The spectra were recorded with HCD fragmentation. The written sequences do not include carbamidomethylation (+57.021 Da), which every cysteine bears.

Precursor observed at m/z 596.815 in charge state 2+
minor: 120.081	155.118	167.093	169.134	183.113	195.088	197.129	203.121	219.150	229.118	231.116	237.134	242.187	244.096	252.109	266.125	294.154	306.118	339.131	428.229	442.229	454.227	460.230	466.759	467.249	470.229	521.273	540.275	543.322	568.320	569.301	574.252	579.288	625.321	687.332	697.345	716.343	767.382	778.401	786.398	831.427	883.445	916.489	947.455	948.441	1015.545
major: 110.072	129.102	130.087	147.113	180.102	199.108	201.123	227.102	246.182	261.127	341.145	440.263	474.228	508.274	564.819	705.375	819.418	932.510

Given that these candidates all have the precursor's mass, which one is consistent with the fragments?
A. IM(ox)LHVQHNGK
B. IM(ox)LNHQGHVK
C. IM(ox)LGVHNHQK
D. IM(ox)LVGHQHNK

Candidate B.

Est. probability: 0.99
Matched peaks:
immonium H	110.072
y(1)-H2O+	129.102
y(1)-NH3+	130.087
y(1)+	147.113
b(2)-CH4SO+	197.129
y(2)+	246.182
b(2)+	261.127
GHV internal	294.154
y(4)+	440.263
y(8)++	466.759
b(8)++	474.228
y(9)-CH4SO++	508.274
y(9)++	540.275
parent-CH4SO++	564.819
y(5)+	568.320
b(5)+	625.321
y(6)+	705.375
y(7)+	819.418
y(8)+	932.510
b(8)+	947.455
y(9)-CH4SO+	1015.545